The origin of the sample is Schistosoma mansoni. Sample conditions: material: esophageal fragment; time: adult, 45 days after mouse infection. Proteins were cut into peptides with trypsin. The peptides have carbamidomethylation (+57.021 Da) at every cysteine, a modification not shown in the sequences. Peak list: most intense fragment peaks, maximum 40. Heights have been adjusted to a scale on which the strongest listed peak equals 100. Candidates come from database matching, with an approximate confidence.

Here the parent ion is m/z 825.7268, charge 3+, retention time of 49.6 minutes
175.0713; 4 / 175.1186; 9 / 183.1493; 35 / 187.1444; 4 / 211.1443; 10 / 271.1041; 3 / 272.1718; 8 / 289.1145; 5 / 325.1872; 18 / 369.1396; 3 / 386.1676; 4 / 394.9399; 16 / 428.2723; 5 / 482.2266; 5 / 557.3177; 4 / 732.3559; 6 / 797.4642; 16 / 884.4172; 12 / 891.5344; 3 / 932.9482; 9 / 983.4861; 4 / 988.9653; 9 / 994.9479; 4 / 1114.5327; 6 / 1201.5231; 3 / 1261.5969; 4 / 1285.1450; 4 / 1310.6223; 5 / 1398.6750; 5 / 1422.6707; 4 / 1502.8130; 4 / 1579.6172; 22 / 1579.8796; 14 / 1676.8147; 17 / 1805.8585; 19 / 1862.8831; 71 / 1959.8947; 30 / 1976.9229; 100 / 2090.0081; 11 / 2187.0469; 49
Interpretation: SSNPLNGENVNAFMVSQEERPR
Match confidence: very strong
Modified residues: none
Formula: C102H163N33O37S
Calculated mass: 2474.1608 Da
Intensity explained: 80%
Bond coverage: 12 of 21
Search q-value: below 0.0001
Source protein: CLASP_N domain-containing protein (A0A3Q0KPP7)
Residues: 268-289
Matched peaks: 175.1186 -> y1 +R | 272.1718 -> y2 +P | 428.2723 -> y3 +R | 557.3177 -> y4 +E | 732.3559 -> y12^2 | 1676.8147 -> y14 +NV | 1805.8585 -> y15 +E | 1862.8831 -> y16 +G | 1976.9229 -> y17 +N | 988.9653 -> y17^2 | 2090.0081 -> y18 +L | 2187.0469 -> y19 +P | 175.0713 -> b2 +SS | 289.1145 -> b3 +N | 386.1676 -> b4 +P | 884.4172 -> y7-17 | 983.4861 -> y8-17 | 1114.5327 -> y9-17 | 1261.5969 -> y10-17 | 1959.8947 -> y17-17 | 271.1041 -> b3-18 | 369.1396 -> b4-17 | 482.2266 -> b5-17 | 183.1493 -> internal-PL-28 | 211.1443 -> internal-PL | 325.1872 -> internal-NPL